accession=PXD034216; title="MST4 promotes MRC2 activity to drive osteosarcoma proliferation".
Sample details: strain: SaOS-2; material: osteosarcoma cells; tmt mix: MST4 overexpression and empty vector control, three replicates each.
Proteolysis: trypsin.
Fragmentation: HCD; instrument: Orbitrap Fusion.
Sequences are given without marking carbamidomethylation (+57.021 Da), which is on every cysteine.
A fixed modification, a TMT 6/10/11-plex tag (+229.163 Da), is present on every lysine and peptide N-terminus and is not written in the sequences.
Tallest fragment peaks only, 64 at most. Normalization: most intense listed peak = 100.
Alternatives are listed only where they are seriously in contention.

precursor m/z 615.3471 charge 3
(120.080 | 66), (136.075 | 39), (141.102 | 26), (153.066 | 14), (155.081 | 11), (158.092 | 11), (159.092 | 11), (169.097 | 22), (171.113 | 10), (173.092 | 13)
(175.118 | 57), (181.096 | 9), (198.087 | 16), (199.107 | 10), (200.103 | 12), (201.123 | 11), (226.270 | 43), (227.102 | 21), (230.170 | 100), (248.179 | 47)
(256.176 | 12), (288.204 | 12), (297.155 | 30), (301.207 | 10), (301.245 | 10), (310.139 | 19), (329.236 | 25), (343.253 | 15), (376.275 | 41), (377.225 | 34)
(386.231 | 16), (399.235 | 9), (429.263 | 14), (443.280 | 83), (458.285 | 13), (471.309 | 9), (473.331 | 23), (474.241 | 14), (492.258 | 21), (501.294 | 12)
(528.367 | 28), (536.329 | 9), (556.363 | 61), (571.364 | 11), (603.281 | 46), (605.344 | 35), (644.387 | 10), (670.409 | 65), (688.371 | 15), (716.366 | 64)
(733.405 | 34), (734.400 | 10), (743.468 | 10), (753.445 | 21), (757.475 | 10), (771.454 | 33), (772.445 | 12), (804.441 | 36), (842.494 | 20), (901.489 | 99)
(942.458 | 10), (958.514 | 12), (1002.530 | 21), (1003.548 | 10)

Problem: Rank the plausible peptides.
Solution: VNINTATPAQLMSVR (0.99)

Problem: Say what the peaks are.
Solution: 141.10 -> int(PA-CO) | 155.08 -> int(TA-H2O) | 158.09 -> y1-NH3 | 169.10 -> int(PA) | 171.11 -> int(TP-CO) | 173.09 -> int(TA) | 175.12 -> y1 | 181.10 -> int(TP-H2O) | 199.11 -> int(TP) | 200.10 -> int(AQ) | 230.17 -> cleaved tag | 256.18 -> y2-H2O | 297.16 -> int(PAQ) | 301.25 -> a1 | 329.24 -> b1 | 443.28 -> b2 | 474.24 -> y4-H2O | 492.26 -> y4 | 528.37 -> a3 | 556.36 -> b3 | 605.34 -> y5 | 670.41 -> b4 | 716.37 -> y6-NH3 | 733.41 -> y6 | 753.45 -> b5-H2O | 771.45 -> b5 | 804.44 -> y7 | 842.49 -> b6 | 901.49 -> y8 | 1002.53 -> y9

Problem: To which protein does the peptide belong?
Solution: Endonuclease/exonuclease/phosphatase family domain-containing protein 1 (EEPD1, Q7L9B9), residues 137 to 151.

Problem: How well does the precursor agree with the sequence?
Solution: The calculated value is m/z 615.3469, and the resulting error is +0.3 ppm.